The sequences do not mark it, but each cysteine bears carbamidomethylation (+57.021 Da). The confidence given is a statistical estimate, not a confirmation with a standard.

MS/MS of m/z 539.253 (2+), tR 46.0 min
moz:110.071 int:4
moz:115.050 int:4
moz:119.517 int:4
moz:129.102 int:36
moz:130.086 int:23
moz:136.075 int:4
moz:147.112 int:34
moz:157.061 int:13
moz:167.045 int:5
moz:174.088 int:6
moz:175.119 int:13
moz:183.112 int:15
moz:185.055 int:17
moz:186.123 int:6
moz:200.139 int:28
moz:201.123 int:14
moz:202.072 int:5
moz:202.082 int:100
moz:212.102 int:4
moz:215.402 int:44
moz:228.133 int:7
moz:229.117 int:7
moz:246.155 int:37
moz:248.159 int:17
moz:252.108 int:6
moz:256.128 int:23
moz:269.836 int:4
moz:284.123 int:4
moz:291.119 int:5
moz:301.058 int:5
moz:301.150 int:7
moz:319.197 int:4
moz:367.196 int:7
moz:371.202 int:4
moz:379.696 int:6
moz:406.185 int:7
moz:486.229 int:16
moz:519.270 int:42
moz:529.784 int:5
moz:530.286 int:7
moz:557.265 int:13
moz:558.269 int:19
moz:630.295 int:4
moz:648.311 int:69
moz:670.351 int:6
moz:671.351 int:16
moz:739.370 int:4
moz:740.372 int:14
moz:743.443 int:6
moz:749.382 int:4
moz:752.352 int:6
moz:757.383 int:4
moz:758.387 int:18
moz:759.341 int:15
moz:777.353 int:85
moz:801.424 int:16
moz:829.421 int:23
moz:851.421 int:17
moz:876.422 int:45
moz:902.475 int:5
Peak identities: 175.119 -> y1+, 246.155 -> y2+, 406.185 -> y3+, 519.270 -> y4+, 648.311 -> y5+, 777.353 -> y6+, 876.422 -> y7+, 202.082 -> b2+, 301.150 -> b3+, 630.295 -> y5-H2O+, 759.341 -> y6-H2O+, 185.055 -> b2-NH3+, 284.123 -> b3-NH3+, 174.088 -> a2+, 201.123 -> internal VE-CO, 229.117 -> internal VE
Possible peptides:
#1 SNVEELCAR	0.99
Share of listed intensity explained: 48%
Bond coverage: 7 of 8
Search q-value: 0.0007
Neutral mass: 1076.491 Da

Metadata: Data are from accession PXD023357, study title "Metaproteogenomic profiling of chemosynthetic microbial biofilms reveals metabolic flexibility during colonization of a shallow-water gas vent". Experimental condition: organism: microbial mat metagenome (Epsilon- and Gammaproteobacteria); material: filamentous microbial biofilm; setting: shallow-water marine gas vent, about 3 m depth; extract: total protein, Laemmli buffer and urea, in-gel trypsin digest; method: label-free nanoLC-MS/MS, C18, Q Exactive HF, data-dependent acquisition. Cleaved with trypsin.